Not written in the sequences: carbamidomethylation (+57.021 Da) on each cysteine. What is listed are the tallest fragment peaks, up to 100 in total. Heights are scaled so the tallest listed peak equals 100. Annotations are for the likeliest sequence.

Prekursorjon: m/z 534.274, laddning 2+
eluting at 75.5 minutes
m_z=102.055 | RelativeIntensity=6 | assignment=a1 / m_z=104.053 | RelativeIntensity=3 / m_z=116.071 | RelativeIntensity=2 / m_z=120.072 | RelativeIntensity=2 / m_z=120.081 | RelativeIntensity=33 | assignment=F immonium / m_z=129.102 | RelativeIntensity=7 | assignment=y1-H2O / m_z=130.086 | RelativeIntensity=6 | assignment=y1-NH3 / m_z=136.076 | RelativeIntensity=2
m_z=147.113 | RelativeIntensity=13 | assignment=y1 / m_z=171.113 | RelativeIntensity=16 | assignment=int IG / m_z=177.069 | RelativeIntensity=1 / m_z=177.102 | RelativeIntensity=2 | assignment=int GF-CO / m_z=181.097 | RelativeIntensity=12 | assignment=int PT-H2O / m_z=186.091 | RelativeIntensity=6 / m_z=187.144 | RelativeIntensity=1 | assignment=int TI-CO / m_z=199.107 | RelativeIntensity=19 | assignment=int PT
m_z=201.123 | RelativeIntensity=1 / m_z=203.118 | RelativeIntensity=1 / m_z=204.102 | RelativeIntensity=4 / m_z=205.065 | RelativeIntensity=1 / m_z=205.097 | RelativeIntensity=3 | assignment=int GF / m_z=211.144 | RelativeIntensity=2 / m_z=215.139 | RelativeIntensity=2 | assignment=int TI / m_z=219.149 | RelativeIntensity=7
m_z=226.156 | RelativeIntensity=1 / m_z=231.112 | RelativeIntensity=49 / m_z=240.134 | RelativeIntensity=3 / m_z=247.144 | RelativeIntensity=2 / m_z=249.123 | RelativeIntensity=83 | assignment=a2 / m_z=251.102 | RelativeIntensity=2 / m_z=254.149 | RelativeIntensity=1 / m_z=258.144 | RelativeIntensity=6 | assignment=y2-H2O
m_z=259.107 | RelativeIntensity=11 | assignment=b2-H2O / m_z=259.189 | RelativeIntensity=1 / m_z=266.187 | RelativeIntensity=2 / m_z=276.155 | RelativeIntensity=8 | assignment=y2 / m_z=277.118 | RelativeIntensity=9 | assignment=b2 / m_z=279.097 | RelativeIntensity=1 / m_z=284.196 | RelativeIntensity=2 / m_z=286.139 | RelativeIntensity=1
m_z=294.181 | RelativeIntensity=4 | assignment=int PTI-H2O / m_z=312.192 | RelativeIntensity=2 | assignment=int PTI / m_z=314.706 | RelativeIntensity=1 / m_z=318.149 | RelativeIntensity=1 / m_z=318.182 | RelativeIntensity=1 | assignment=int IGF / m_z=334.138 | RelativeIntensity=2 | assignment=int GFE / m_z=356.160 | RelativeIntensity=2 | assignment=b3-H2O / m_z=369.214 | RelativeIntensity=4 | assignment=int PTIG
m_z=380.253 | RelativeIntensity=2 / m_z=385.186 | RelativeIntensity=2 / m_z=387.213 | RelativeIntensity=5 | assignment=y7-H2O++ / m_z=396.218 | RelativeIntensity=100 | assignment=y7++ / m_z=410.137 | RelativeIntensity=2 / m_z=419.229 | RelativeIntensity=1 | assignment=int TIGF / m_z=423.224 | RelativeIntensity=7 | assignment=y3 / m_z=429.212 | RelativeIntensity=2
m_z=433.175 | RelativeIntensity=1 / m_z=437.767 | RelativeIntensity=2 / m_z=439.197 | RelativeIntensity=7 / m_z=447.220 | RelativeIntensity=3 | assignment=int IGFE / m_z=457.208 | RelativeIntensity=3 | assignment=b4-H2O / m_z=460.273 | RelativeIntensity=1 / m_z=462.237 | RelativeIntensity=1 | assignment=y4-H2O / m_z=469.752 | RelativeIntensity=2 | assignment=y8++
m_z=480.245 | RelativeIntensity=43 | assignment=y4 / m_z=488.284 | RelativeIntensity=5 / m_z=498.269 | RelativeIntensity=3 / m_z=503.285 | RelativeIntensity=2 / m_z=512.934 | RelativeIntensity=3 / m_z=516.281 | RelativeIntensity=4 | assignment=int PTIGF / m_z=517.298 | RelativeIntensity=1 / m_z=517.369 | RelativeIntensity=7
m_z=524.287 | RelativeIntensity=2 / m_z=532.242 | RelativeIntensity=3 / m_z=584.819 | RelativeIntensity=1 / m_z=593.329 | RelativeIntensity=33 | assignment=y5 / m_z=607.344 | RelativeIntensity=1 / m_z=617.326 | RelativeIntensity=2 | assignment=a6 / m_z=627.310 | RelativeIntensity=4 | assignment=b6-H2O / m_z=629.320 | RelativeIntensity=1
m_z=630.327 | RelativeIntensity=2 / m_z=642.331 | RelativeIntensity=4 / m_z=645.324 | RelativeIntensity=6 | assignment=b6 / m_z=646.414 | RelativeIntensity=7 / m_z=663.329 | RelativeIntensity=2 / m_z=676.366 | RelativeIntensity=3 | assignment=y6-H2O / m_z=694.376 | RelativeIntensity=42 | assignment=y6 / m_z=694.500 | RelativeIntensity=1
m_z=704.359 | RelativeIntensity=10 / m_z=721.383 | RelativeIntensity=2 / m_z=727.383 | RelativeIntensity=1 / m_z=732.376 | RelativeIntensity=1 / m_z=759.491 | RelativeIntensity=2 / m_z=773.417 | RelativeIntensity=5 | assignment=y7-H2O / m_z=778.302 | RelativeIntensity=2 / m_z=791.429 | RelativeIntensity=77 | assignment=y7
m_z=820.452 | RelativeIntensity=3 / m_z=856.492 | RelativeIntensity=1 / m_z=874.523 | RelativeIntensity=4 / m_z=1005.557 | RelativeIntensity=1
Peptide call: EFPTIGFEK, probability 99%
Modified residues: none; Chemical formula: C51H74N10O15; Explained intensity: 75%; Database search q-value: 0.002; Protein's organism: Marchantia polymorpha

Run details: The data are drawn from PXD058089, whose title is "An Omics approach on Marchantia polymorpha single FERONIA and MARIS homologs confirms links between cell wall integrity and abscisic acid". The sample comes from Marchantia polymorpha. Digestion enzyme: trypsin. Run on Q Exactive Plus, fragmented with HCD.